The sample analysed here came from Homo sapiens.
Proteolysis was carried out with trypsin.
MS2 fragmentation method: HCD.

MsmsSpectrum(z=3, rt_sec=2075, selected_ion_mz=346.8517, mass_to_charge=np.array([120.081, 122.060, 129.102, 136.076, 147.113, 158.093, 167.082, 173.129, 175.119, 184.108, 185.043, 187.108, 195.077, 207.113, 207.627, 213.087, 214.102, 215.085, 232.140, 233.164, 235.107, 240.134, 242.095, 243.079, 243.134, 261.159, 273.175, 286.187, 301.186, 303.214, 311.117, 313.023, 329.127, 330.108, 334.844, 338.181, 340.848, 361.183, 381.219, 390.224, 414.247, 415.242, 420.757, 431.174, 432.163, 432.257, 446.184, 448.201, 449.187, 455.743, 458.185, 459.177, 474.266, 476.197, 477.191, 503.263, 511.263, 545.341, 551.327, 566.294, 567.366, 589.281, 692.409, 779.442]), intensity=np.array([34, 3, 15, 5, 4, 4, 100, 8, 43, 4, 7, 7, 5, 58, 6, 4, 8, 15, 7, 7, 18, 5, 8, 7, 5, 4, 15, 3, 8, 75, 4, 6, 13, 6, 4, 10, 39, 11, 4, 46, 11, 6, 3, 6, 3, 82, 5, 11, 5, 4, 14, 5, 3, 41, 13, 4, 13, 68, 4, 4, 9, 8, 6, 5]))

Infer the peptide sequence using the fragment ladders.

Taking the precursor at m/z 346.8517 with its charge of 3+, we get a neutral mass of 1037.533 Da.

y-ion series, C-terminus onward, starting at 19.018 (water plus a proton):
y1 175.119: +156.101 = R
y2 303.214: +128.095 = K
y3 432.257: +129.043 = E
y4 545.341: +113.084 = L/I
y5 692.409: +147.068 = F
y6 779.442: +87.033 = S
Final y -> MH+: 259.10 = perhaps C(+57.02) + V, or M + Q (order unknown)

The steps fix (259.10 Da)SFLEKR, where a mass stands for residues that they leave open. Mass does not tell L from I, so L stands for either.

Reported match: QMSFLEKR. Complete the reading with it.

259.10: QM, 259.099 by calculation
The whole peptide comes to 1037.533 Da, against 1037.533 measured.

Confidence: 0.99
What each peak is: 120.08 is immonium F, 158.09 is y1-NH3, 175.12 is y1, 207.11 is int SF-CO, 207.63 is y3-H2O^2, 233.16 is int FL-CO, 235.11 is int SF, 242.10 is b2-H2O, 243.08 is b2-NH3, 243.13 is int LE, 261.16 is int FL, 273.18 is y4^2, 286.19 is y2-NH3, 303.21 is y2, 329.13 is b3-H2O, 330.11 is b3-NH3, 340.85 is parent-H2O^3, 381.22 is y6-H2O^2, 390.22 is y6^2, 414.25 is y3-H2O, 432.26 is y3, 455.74 is y7^2, 476.20 is b4-H2O, 545.34 is y4, 589.28 is b5-H2O, 692.41 is y5, 779.44 is y6